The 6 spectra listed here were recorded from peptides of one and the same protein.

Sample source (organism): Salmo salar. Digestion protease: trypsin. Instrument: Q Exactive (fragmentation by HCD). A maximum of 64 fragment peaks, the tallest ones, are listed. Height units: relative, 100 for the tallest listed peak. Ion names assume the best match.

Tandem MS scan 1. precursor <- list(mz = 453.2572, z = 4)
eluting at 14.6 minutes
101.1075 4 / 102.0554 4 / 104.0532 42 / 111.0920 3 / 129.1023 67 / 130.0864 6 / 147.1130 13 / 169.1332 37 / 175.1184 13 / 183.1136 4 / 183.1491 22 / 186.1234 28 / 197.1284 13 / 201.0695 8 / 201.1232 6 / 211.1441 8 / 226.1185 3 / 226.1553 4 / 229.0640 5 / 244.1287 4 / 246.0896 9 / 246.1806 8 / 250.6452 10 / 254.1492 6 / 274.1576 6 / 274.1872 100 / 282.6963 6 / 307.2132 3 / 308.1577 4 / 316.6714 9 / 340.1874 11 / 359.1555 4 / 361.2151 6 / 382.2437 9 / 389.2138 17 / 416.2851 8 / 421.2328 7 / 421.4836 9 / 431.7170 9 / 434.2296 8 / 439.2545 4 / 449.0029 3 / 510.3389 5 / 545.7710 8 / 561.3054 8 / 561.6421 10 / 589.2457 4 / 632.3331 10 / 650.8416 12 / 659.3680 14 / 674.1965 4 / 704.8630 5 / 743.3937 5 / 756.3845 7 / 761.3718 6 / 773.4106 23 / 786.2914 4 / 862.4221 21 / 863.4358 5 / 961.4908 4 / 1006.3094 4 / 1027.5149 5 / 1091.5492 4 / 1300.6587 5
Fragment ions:
101.1075 → a1
102.0554 → E immonium
175.1184 → y1
183.1136 → b4-NH3++
226.1553 → b2
250.6452 → y4-NH3++
254.1492 → PVG internal
274.1872 → y2
307.2132 → b3-H2O
308.1577 → y5-NH3++
316.6714 → y5++
340.1874 → PIE internal
359.1555 → DKD internal
382.2437 → b4
389.2138 → y3
421.2328 → y15++++
421.4836 → y15++++ isotope
431.7170 → y7++
434.2296 → y11+++
439.2545 → PIEV internal
449.0029 → parent-NH3++++
510.3389 → b5
545.7710 → y9++
561.3054 → y15+++
561.6421 → y15+++ isotope
632.3331 → y5
650.8416 → y11++
743.3937 → y13++
761.3718 → y6
862.4221 → y7
961.4908 → y8
1300.6587 → y11
Suggested sequence: KPVGKPIEVTEDKDVR
Conf.: 99%
Not ruled out: none in contention

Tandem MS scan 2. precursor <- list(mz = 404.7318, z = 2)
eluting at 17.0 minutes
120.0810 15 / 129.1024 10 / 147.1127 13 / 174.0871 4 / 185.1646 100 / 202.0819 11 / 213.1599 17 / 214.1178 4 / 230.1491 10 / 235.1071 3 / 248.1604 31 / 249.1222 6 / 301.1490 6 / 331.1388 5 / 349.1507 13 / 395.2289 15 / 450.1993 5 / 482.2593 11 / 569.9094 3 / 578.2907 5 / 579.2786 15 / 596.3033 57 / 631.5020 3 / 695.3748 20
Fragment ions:
120.0810 → F immonium
129.1024 → y1-H2O
147.1127 → y1
174.0871 → NS-CO internal
185.1646 → a2
202.0819 → NS internal
213.1599 → b2
214.1178 → VN internal
230.1491 → y2-H2O
235.1071 → SF internal
248.1604 → y2
249.1222 → FT internal
301.1490 → VNS internal
331.1388 → NSF-H2O internal
349.1507 → NSF internal
395.2289 → y3
450.1993 → NSFT internal
482.2593 → y4
578.2907 → y5-H2O
579.2786 → y5-NH3
596.3033 → y5
695.3748 → y6
Suggested sequence: LVNSFTK
Conf.: 99%
Not ruled out: none in contention

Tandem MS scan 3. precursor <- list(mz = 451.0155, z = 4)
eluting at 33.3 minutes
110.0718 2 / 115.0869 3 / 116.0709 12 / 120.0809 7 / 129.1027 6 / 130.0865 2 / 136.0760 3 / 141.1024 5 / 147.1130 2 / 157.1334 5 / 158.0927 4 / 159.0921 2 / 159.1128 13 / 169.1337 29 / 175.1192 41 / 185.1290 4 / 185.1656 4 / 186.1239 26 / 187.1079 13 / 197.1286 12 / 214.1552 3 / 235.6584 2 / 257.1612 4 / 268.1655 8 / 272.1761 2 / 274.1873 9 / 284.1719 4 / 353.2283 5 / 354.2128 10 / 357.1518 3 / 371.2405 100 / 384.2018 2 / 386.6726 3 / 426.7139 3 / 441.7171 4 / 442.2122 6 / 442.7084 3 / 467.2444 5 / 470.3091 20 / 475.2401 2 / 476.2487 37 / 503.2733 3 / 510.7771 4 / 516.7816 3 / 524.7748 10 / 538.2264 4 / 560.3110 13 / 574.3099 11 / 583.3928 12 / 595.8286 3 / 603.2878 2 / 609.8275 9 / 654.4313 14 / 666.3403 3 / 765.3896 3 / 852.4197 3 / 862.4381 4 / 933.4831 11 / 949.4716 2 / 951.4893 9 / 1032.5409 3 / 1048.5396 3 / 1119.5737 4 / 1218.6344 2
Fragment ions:
110.0718 → H immonium
157.1334 → AL-CO internal
158.0927 → y1-NH3
159.1128 → a2
169.1337 → PV-CO internal
175.1192 → y1
185.1290 → AL internal
186.1239 → y3++
187.1079 → b2
197.1286 → PV internal
235.6584 → y4++
257.1612 → y2-NH3
268.1655 → b3-H2O
274.1873 → y2
353.2283 → y3-H2O
354.2128 → y3-NH3
371.2405 → y3
467.2444 → b9-H2O++
470.3091 → y4
476.2487 → b9++
524.7748 → b10++
574.3099 → b11++
583.3928 → y5
609.8275 → b12++
654.4313 → y6
933.4831 → b9-H2O
951.4893 → b9
1048.5396 → b10
Suggested sequence: VSVKDHLGDPVALVPVR
Conf.: 99%
Not ruled out: none in contention

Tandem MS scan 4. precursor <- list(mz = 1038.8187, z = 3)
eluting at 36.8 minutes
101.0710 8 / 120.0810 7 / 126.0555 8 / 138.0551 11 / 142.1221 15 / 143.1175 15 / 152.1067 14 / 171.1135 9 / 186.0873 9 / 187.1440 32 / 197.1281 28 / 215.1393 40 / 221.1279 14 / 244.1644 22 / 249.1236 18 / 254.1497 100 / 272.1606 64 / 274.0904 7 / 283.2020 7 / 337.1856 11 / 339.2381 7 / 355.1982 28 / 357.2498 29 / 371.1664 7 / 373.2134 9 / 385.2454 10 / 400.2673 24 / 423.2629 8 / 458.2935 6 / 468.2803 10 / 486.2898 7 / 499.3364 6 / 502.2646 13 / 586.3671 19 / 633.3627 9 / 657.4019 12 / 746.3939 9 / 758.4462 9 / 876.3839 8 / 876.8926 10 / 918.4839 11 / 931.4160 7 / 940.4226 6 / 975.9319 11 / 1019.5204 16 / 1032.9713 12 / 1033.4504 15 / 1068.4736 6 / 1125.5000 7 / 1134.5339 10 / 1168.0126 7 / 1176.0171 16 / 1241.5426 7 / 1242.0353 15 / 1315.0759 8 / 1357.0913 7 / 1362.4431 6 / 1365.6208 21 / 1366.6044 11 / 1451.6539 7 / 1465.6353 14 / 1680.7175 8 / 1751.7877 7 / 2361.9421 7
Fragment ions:
101.0710 → Q immonium
120.0810 → F immonium
143.1175 → GL-CO internal
171.1135 → GL internal
186.0873 → NA internal
187.1440 → a2
197.1281 → b2-H2O
215.1393 → b2
221.1279 → TF-CO internal
244.1644 → y2
249.1236 → TF internal
254.1497 → b3-H2O
272.1606 → b3
357.2498 → a4
371.1664 → NANA internal
385.2454 → b4
400.2673 → y3
458.2935 → a5
468.2803 → b5-H2O
486.2898 → b5
499.3364 → y4
586.3671 → y5
633.3627 → b6
657.4019 → y6
746.3939 → b7-H2O
758.4462 → y7
876.3839 → y16++
876.8926 → y16++ isotope
918.4839 → y8
931.4160 → y17-H2O++
940.4226 → y17++
975.9319 → y18++
1019.5204 → y9
1032.9713 → y19++
1068.4736 → y20++
1125.5000 → y21++
1176.0171 → y22++
1241.5426 → y23++
1242.0353 → y23++ isotope
1315.0759 → y24++
1357.0913 → y25-NH3++
1365.6208 → y25++
1465.6353 → y13
1680.7175 → y15
1751.7877 → y16
Suggested sequence: LTGLTFMTNANAQASQSEDDTC(+57.02)TASVRPK
Conf.: 99%
Not ruled out: none in contention

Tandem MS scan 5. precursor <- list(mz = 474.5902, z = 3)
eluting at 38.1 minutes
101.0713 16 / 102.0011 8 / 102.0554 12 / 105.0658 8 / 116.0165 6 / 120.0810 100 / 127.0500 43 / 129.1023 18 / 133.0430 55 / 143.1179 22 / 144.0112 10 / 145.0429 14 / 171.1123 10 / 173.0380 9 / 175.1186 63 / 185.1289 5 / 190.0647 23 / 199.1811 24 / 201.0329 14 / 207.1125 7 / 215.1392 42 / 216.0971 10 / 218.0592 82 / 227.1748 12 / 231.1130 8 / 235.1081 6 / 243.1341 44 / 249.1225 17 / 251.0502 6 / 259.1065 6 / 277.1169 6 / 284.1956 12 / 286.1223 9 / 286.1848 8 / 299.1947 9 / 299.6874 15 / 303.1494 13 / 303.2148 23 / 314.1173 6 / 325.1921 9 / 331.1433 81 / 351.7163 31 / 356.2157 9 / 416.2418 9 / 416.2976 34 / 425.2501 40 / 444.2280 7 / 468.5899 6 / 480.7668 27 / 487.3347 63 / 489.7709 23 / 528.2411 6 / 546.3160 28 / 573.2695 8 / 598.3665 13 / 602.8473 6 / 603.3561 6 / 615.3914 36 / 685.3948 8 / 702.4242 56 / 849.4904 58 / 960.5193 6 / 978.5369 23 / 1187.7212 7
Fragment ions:
101.0713 → Q immonium
102.0554 → E immonium
120.0810 → F immonium
133.0430 → a1
143.1179 → GL-CO internal
171.1123 → GL internal
175.1186 → y1
185.1289 → AL internal
190.0647 → a2
199.1811 → LL-CO internal
207.1125 → FS-CO internal
215.1392 → LE-CO internal
216.0971 → SQ internal
218.0592 → b2
227.1748 → LL internal
235.1081 → FS internal
243.1341 → LE internal
249.1225 → EF-CO internal
259.1065 → EF-H2O internal
277.1169 → EF internal
284.1956 → GLL internal
286.1848 → y2-NH3
299.6874 → y5-NH3++
303.1494 → a3
303.2148 → y2
331.1433 → b3
351.7163 → y6++
356.2157 → LLE internal
416.2418 → y7-H2O++
416.2976 → y3
425.2501 → y7++
444.2280 → b4
468.5899 → parent-H2O+++
480.7668 → y8-H2O++
487.3347 → y4
489.7709 → y8++
546.3160 → y9++
573.2695 → b5
598.3665 → y5-NH3
615.3914 → y5
685.3948 → y6-NH3
702.4242 → y6
849.4904 → y7
960.5193 → y8-H2O
978.5369 → y8
Suggested sequence: C(+57.02)GLLEFSQALKR
Conf.: 99%
Not ruled out: none in contention

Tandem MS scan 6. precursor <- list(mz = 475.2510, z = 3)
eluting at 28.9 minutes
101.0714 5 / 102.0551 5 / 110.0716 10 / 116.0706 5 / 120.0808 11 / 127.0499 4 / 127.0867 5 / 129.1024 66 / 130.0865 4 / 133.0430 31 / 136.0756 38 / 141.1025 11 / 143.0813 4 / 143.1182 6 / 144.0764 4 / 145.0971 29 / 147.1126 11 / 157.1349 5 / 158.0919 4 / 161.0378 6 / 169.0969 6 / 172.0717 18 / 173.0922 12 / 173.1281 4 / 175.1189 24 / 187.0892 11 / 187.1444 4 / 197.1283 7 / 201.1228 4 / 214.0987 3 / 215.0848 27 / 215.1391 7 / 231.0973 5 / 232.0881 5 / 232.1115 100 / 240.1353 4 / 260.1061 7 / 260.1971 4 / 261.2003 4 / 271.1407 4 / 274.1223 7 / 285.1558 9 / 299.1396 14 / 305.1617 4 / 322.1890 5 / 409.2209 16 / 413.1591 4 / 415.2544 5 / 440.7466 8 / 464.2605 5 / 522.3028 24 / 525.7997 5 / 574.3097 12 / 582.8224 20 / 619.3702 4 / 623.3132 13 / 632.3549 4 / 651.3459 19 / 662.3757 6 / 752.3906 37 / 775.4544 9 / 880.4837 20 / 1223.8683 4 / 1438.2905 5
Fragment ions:
102.0551 → E immonium
120.0808 → F immonium
133.0430 → a1
144.0764 → NG-CO internal
158.0919 → y1-NH3
172.0717 → NG internal
173.1281 → LS-CO internal
175.1189 → y1
201.1228 → LS internal
231.0973 → TE internal
232.1115 → a2
260.1061 → b2
271.1407 → VNG internal
285.1558 → NGL internal
305.1617 → y2-NH3
322.1890 → y2
409.2209 → y3
413.1591 → b4-H2O
440.7466 → y7++
522.3028 → y4
525.7997 → y9++
574.3097 → y10-NH3++
582.8224 → y10++
632.3549 → y11++
651.3459 → y5
752.3906 → y6
880.4837 → y7
Suggested sequence: C(+57.02)VNGLKTELSFR
Conf.: 99%
Not ruled out: none in contention

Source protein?
Complement C5 isoform X1 (c5, A0A1S3PRG9).